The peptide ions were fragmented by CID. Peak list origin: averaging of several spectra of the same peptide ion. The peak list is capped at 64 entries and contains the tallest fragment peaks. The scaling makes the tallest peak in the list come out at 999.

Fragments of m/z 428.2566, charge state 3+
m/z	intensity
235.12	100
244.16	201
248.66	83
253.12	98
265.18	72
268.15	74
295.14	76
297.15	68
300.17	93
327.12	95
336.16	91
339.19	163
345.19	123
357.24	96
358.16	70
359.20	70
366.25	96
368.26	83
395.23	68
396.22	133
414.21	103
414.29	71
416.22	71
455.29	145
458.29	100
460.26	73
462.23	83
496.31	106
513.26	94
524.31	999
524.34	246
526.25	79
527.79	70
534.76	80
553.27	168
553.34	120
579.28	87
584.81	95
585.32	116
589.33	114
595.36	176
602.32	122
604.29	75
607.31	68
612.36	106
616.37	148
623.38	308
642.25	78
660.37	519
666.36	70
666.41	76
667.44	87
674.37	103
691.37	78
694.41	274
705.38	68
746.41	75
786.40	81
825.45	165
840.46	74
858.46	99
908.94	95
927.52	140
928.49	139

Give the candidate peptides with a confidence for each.
AGVKPAVAMTIPK
Reliability: 99%

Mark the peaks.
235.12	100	?
244.16	201	y2
248.66	83	?
253.12	98	?
265.18	72	?
268.15	74	?
295.14	76	?
297.15	68	?
300.17	93	?
327.12	95	?
336.16	91	?
339.19	163	b4-NH3
345.19	123	?
357.24	96	y3
358.16	70	?
359.20	70	?
366.25	96	?
368.26	83	?
395.23	68	?
396.22	133	?
414.21	103	?
414.29	71	?
416.22	71	?
455.29	145	?
458.29	100	y4
460.26	73	?
462.23	83	?
496.31	106	a6
513.26	94	?
524.31	999	b6
524.34	246	?
526.25	79	?
527.79	70	?
534.76	80	?
553.27	168	?
553.34	120	?
579.28	87	?
584.81	95	?
585.32	116	?
589.33	114	y5
595.36	176	?
602.32	122	?
604.29	75	?
607.31	68	?
612.36	106	?
616.37	148	?
623.38	308	b7
642.25	78	?
660.37	519	y6
666.36	70	?
666.41	76	a8
667.44	87	?
674.37	103	?
691.37	78	?
694.41	274	b8
705.38	68	?
746.41	75	?
786.40	81	?
825.45	165	b9
840.46	74	?
858.46	99	?
908.94	95	?
927.52	140	y9
928.49	139	?

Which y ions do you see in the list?
y2, y3, y4, y5, y6 and y9.

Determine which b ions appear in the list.
b6, b7, b8 and b9.